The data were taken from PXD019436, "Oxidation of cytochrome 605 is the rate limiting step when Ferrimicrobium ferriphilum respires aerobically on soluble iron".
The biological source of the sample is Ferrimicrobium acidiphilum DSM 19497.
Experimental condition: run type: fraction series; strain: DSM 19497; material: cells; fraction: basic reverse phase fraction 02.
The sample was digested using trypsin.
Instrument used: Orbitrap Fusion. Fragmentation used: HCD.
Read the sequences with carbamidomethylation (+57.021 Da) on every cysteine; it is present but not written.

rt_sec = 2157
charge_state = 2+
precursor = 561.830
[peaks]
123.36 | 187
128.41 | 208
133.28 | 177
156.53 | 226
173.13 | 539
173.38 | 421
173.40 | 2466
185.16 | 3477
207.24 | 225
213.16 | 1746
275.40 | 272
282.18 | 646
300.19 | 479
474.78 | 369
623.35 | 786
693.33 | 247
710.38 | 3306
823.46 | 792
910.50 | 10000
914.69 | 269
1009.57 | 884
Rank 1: IVSISSYVVR - 0.99
Calculated mass: 1121.6445 Da
Explained intensity: 80%
Backbone bonds with an ion: 5 of 9
Observed mass: 1121.645 Da
Residues whose order the peaks leave open: S6-R10
Assignments: a2 at 185.16; b2 at 213.16; b3-18 at 282.18; b3 at 300.19; y5 at 623.35; y6 at 710.38; y7 at 823.46; y8 at 910.50; y9 at 1009.57